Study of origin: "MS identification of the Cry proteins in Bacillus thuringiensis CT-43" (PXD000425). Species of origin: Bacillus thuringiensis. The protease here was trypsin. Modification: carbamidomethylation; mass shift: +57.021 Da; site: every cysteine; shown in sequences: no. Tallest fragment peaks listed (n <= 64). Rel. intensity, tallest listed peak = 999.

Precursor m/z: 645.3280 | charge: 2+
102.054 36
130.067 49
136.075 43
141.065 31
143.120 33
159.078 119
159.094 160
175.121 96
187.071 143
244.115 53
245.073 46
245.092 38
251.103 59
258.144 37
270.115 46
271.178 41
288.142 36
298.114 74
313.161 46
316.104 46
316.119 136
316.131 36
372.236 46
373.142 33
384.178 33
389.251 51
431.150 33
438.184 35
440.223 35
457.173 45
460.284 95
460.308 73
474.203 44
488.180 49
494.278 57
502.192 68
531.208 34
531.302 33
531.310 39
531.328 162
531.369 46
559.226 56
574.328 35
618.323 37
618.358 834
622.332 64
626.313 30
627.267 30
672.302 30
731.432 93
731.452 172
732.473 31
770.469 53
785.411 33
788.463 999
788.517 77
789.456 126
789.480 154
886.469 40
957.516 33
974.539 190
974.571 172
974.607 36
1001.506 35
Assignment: ADEWGISAATLR
How sure: high
Lower-ranked matches: none
Calculated monoisotopic mass: 1288.6412 Da
Precursor error: +0.2 ppm
Matched intensity: 60%
Cleavages seen: 9 of 11
Assigned peaks: 102.054 [imm. E], 159.078 [a2], 159.094 [imm. W], 175.121 [y1], 187.071 [b2], 258.144 [int. GIS], 271.178 [y2-NH3], 316.119 [b3], 316.131 [int. EW], 389.251 [y3], 460.284 [y4], 488.180 [int. DEWG], 502.192 [b4], 531.328 [y5], 559.226 [b5], 618.358 [y6], 672.302 [b6], 731.432 [y7], 788.463 [y8], 957.516 [y9-NH3], 974.539 [y9]